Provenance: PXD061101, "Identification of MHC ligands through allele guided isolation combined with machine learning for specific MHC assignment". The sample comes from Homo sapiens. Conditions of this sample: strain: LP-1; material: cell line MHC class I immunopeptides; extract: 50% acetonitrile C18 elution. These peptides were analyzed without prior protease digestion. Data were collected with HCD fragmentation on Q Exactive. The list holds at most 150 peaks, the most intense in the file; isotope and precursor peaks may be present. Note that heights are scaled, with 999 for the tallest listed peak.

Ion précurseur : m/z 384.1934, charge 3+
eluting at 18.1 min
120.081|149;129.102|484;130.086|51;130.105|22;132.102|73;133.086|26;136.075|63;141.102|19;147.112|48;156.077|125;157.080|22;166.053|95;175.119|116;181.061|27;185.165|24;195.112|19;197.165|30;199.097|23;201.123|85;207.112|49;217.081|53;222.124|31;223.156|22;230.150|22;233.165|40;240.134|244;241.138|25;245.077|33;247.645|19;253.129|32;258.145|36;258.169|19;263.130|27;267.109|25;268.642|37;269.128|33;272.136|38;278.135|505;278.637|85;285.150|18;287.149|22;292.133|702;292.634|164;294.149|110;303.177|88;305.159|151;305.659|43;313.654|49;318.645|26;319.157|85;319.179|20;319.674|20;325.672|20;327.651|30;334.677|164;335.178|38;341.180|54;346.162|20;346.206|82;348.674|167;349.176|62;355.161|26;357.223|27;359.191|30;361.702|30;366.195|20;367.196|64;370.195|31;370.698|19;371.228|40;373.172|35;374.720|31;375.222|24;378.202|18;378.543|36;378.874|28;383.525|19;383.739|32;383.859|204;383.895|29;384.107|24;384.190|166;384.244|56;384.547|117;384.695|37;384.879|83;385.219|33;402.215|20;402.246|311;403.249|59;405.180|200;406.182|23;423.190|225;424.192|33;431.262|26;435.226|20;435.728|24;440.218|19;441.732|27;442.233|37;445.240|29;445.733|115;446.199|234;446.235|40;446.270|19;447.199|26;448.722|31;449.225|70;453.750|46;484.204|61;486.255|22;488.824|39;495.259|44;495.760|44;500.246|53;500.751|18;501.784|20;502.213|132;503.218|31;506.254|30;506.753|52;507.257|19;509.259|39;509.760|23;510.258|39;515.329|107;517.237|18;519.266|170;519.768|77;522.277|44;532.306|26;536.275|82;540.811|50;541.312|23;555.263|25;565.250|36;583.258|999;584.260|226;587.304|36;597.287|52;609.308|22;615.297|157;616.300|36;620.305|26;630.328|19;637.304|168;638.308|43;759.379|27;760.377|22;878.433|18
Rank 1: DEKELIEKM(ox), 0.99
Modified residues: oxidation on M9 | Precursor mass error: -0.3 ppm | Intensity explained: 16% | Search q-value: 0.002 | Source protein: ADP-ribosylation factor-like protein 8A (ARL8A, Q96BM9) | Residues: 139-147 | Observed mass: 1149.558 Da
Fragment assignments:
166.053: y1
217.081: a2
230.150: y2-CH4SO
245.077: b2
268.642: y4 2+
294.149: y2
355.161: b3-H2O
359.191: y3-CH4SO
373.172: b3
384.190: parent 3+
405.180: y3-H2O
406.182: y3-H2O isotope
423.190: y3
424.192: y3 isotope
445.240: y7-NH3 2+
453.750: y7 2+
484.204: b4-H2O
502.213: b4
503.218: b4 isotope
536.275: y4
587.304: a5
597.287: b5-H2O
615.297: b5
616.300: b5 isotope